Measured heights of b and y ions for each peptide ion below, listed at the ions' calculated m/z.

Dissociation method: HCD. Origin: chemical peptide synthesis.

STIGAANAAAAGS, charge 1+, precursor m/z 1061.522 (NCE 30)
163.071 3 y2
189.087 4 b2
234.108 5 y3
302.171 3 b3
305.146 8 y4
359.193 13 b4
376.183 7 y5
430.230 25 b5
447.220 5 y6
501.267 27 b6
561.263 9 y7
615.310 29 b7
632.300 5 y8
686.347 100 b8
703.337 4 y9
757.384 42 b9
760.358 3 y10
828.421 30 b10
899.458 14 b11
956.480 6 b12

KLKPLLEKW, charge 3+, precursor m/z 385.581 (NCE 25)
205.097 41 y1
234.171 2 b4++
242.186 49 b2
288.163 17 y4++
290.713 10 b5++
333.192 43 y2
347.255 5 b6++
393.231 51 y6++
411.776 3 b7++
457.279 44 y7++
462.235 66 y3
475.823 14 b8++
513.821 80 y8++
575.319 100 y4
580.418 8 b5
688.403 12 y5
693.502 3 b6
785.456 100 y6
822.545 17 b7

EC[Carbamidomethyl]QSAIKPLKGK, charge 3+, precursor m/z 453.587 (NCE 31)
147.113 14 y1
204.134 24 y2
271.687 27 y5++
290.081 7 b2
332.229 12 y3
335.734 27 y6++
392.276 10 y7++
427.795 20 y8++
445.313 6 y4
471.311 93 y9++
535.340 45 y10++
542.366 100 y5
615.355 13 y11++
670.461 20 y6

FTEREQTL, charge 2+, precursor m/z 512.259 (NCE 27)
132.102 43 y1
233.150 61 y2
249.123 50 b2
332.158 2 b5++
361.208 1 y3
378.166 2 b3
396.188 19 b6++
446.712 31 b7++
490.251 1 y4
534.267 11 b4
646.352 16 y5
663.310 19 b5
775.394 100 y6
791.368 98 b6
876.442 76 y7
892.416 52 b7

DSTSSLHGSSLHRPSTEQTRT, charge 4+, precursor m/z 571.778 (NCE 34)
120.066 6 y1
203.066 29 b2
276.167 1 y2
304.114 1 b3
377.214 4 y3
404.874 6 y10+++
442.569 1 y11+++
460.228 3 y8++
471.580 2 y12+++
500.590 1 y13+++
505.273 9 y4
519.597 6 y14+++
538.278 9 y9++
565.284 100 y15+++
602.978 14 y16+++
606.808 23 y10++
631.989 30 y17+++
634.315 3 y5
661.000 89 y18+++
663.350 7 y11++
694.682 64 y19+++
706.866 12 y12++
723.693 7 y20+++
735.363 3 y6
750.382 18 y13++
778.892 92 y14++
847.422 34 y15++
903.964 5 y16++
919.448 8 y8
947.480 4 y17++
990.996 1 y18++

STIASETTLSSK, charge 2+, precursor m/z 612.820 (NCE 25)
147.113 1 y1
189.087 22 b2
234.145 5 y2
302.171 21 b3
321.177 11 y3
373.208 15 b4
434.261 4 y4
460.240 2 b5
518.780 18 y10++
535.309 6 y5
569.304 2 y11++
589.283 1 b6
636.356 16 y6
690.330 1 b7
765.399 20 y7
852.431 81 y8
923.468 100 y9
1036.552 30 y10

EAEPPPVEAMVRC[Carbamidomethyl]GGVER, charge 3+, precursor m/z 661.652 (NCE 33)
175.119 18 y1
201.087 13 b2
304.162 1 y2
330.130 2 b3
517.273 2 y5
567.779 10 y10++
632.300 17 y11++
677.304 2 y6
681.834 10 y12++
730.361 92 y13++
778.887 93 y14++
827.414 100 y15++
891.935 6 y16++

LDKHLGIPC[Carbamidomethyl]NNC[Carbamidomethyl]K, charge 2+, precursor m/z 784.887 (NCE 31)
147.113 3 y1
307.143 7 y2
357.213 4 b3
421.186 3 y3
494.272 5 b4
535.229 5 y4
606.784 18 y10++
607.356 11 b5
664.378 8 b6
670.832 18 y11++
695.260 3 y5
711.834 4 b12++
728.345 5 y12++
777.462 31 b7
792.313 100 y6
905.397 7 y7
962.418 38 y8
1075.502 18 y9
1212.561 9 y10